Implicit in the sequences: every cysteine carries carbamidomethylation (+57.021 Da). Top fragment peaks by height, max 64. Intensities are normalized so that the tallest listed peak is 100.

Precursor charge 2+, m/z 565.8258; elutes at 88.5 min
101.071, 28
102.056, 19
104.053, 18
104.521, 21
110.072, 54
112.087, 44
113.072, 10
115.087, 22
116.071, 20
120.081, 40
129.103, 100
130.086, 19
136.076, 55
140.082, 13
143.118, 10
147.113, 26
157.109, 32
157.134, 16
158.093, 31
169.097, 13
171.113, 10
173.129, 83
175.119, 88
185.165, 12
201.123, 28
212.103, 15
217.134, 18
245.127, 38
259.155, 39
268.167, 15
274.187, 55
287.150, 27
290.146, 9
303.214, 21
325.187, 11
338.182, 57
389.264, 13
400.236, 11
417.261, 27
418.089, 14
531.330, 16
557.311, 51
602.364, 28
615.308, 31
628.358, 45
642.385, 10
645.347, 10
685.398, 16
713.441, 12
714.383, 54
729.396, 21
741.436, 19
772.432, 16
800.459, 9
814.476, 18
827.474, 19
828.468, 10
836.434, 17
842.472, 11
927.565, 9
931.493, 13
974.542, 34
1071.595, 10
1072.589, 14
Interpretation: RFLPNLQSR
Chance of being right: 0.99
Calculated monoisotopic mass: 1129.6356 Da
Precursor error: +1.3 ppm
Cleavages seen: 6 of 8
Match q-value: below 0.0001
Source protein: Large ribosomal subunit protein bL28 (rpmB, Q7WH39)
Species: Bordetella bronchiseptica
Precursor neutral mass: 1129.637 Da
Stretches of unproven order: P4-N5, Q7-S8
Identified fragments: y1 = 175.119 | y6 = 714.383 | y7 = 827.474 | y8 = 974.542 | b3 = 417.261 | b5 = 628.358 | b6 = 741.436 | y1-H2O = 157.109 | y1-NH3 = 158.093 | y2-NH3 = 245.127 | b2-NH3 = 287.150 | b3-NH3 = 400.236 | a3 = 389.264 | a6 = 713.441 | prec-NH3²⁺ = 557.311 | int. LPN = 325.187 | immonium Q = 101.071 | immonium R-NH3 = 112.087 | immonium F = 120.081

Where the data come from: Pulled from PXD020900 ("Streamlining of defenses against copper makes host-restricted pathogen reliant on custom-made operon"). Source species: Bordetella bronchiseptica. Sample details: material: cells; medium: Stainer-Scholte medium. Digestion enzyme: trypsin. The instrument was Q Exactive.